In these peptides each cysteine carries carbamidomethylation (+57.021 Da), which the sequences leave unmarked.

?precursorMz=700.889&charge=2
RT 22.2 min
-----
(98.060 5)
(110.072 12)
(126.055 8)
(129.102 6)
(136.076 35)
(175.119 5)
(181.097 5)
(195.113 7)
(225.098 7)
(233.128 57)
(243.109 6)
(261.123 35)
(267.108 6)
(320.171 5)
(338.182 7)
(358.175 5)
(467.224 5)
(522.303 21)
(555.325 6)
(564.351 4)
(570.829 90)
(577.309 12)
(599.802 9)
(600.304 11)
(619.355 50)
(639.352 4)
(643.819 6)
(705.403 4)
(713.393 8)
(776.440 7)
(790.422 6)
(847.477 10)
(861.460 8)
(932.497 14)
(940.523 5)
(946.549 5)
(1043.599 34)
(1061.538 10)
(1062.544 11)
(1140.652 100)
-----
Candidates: {"YPPPVAAKPTFGR": 0.99}
Modified residues: none; Molecular formula: C67H101N17O16; Calculated monoisotopic mass: 1399.7612 Da; Matched intensity: 74%; Bond coverage: 9 of 12; Stretches of unproven order: P9-G12
Peaks accounted for:
m/z 136.076: imm. Y
m/z 175.119: y1
m/z 195.113: int PP
m/z 233.128: a2
m/z 261.123: b2
m/z 358.175: b3
m/z 522.303: y10++
m/z 564.351: int PPVAAK
m/z 570.829: y11++
m/z 577.309: y5
m/z 619.355: y12++
m/z 705.403: y6
m/z 776.440: y7
m/z 847.477: y8
m/z 946.549: y9
m/z 1043.599: y10
m/z 1140.652: y11
Probably mixed in: ISHEAAACITGLR/2 at m/z 699.86, with b3 338.182, b4 467.224, y7 790.422, y8 861.460, y9 932.497, y10 1061.538

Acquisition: The material is from Homo sapiens. The sample: run type: fraction series; strain: Hep3B; material: cells; health: hepatocellular carcinoma; method: Q Exactive, data-dependent LC-MS/MS; fraction: fraction 9. The method of fragmentation was HCD.